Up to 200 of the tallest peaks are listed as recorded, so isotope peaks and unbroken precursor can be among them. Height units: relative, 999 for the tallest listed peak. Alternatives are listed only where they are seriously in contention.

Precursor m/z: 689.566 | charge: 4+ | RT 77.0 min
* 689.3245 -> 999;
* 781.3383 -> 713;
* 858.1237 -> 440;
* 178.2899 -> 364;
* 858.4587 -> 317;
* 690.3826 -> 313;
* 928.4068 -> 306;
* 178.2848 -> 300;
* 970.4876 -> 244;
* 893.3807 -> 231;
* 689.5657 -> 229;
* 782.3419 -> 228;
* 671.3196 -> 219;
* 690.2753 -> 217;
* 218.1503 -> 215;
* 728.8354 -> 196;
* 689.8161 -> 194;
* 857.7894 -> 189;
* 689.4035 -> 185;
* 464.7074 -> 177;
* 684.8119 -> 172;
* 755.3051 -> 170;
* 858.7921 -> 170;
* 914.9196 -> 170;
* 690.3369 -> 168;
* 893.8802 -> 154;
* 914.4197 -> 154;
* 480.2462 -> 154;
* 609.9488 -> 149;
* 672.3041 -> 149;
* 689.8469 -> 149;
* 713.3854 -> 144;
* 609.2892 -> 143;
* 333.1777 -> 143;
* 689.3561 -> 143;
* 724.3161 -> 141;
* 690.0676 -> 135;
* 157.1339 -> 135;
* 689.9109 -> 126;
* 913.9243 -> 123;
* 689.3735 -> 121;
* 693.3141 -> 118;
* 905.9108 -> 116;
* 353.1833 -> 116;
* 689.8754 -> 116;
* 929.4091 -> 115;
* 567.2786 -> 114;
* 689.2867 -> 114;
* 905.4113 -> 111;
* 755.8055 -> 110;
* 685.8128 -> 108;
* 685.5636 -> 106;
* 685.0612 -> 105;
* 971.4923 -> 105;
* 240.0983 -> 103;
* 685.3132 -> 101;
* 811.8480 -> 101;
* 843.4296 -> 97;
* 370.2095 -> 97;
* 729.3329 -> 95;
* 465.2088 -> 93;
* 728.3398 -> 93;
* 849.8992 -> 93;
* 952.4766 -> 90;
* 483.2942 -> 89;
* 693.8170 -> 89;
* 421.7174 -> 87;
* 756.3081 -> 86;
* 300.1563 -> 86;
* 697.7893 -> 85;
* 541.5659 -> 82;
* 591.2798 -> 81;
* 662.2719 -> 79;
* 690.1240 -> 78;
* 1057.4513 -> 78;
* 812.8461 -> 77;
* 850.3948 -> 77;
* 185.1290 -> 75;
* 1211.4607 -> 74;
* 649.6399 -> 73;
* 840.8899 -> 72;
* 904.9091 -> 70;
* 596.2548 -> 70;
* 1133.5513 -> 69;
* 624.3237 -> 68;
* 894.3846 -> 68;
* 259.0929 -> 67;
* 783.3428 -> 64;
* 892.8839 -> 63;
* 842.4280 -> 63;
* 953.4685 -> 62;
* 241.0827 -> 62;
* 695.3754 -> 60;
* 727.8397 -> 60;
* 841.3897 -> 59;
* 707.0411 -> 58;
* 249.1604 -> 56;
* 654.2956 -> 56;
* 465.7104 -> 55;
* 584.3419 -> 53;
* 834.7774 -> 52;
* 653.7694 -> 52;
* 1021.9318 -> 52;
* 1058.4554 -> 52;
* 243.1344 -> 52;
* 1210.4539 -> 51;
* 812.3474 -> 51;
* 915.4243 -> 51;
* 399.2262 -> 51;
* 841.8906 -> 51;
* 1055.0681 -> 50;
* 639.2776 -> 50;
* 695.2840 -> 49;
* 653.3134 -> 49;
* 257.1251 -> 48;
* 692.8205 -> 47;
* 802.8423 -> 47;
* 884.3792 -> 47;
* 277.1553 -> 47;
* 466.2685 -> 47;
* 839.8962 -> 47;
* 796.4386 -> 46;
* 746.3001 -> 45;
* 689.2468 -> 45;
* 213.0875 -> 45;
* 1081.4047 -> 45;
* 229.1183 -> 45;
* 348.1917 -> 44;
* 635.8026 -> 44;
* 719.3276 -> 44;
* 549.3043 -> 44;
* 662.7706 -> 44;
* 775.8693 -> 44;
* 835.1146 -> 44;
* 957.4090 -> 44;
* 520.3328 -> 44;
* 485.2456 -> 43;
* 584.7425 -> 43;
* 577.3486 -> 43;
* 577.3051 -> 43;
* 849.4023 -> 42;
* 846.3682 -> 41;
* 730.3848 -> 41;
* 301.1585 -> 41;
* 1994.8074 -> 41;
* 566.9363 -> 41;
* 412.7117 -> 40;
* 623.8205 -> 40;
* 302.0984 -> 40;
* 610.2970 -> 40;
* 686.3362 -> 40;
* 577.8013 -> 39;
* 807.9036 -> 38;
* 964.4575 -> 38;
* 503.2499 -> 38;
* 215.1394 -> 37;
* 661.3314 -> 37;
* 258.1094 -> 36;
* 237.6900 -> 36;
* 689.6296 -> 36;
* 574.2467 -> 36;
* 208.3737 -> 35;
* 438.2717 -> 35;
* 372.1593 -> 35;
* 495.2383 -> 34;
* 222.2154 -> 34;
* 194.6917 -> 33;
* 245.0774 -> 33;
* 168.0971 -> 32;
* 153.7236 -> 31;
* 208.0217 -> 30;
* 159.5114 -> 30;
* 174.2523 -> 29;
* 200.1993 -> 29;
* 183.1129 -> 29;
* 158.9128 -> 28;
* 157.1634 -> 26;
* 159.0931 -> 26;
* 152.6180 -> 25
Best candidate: QQILTEEQYLDALEEFGDEFDAK + an aluminium ion in place of three protons (+23.958 Da) (site open) [highly likely]
Protein: DNA-directed RNA polymerase subunit beta' (rpoC, P0A8T8) | Protein positions: 157-179 | Organism: Escherichia coli
Ion assignments: 781.3383 -> y7+, 928.4068 -> y8+, 970.4876 -> b8+, 893.3807 -> y15++, 689.5657 -> prec++++, 782.3419 -> y7+ 13C, 218.1503 -> y2+, 689.8161 -> prec++++ 13C, 464.7074 -> y8++, 755.3051 -> y13++, 893.8802 -> y15++ 13C, 480.2462 -> y4+, 713.3854 -> b6+, 609.2892 -> y5+, 333.1777 -> y3+, 724.3161 -> y6+, 157.1339 -> int AL-CO, 353.1833 -> b3-NH3+, 929.4091 -> y8+ 13C, 755.8055 -> y13++ 13C, 685.8128 -> prec-H2O++++ 13C3, 685.5636 -> prec-H2O++++ 13C2, 685.0612 -> prec-H2O++++, 971.4923 -> b8+ 13C, 240.0983 -> b2-NH3+, 685.3132 -> prec-H2O++++ 13C, 811.8480 -> y14++, 370.2095 -> b3+, 465.2088 -> y8++ 13C, 952.4766 -> b8-H2O+, 483.2942 -> b4+, 756.3081 -> y13++ 13C2, 300.1563 -> int LDA, 697.7893 -> y12++, 591.2798 -> y5-H2O+, 662.2719 -> y11++, 1057.4513 -> y9+, 812.8461 -> y14++ 13C2, 185.1290 -> int AL, 1211.4607 -> y10+ 13C, 1133.5513 -> b9+, 894.3846 -> y15++ 13C2, 259.0929 -> int EE, 783.3428 -> y7+ 13C2, 842.4280 -> b7+, 953.4685 -> b8-NH3+, 241.0827 -> int EE-H2O, 695.3754 -> b6-H2O+, 249.1604 -> int YL-CO, 465.7104 -> y8++ 13C2, 584.3419 -> b5+, 1021.9318 -> y17++, 1058.4554 -> y9+ 13C, 1210.4539 -> y10+, 812.3474 -> y14++ 13C, 257.1251 -> b2+, 802.8423 -> y14-H2O++, 884.3792 -> y15-H2O++, 277.1553 -> int YL, 466.2685 -> b4-NH3+, 746.3001 -> y13-H2O++, 229.1183 -> int LD, 662.7706 -> y11++ 13C, 957.4090 -> y16++, 301.1585 -> int LDA 13C, 302.0984 -> int GDE, 610.2970 -> y5+ 13C, 215.1394 -> int LT, 258.1094 -> int EQ, 245.0774 -> int DE

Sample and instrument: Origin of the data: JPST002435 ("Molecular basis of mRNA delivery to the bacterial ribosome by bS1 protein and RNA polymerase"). Taxon: Escherichia coli. Recorded for this sample: fraction: peptide SEC fraction 6. The peptides come from proteins digested with trypsin. Spectra were acquired by HCD fragmentation; the instrument was Orbitrap Fusion Lumos.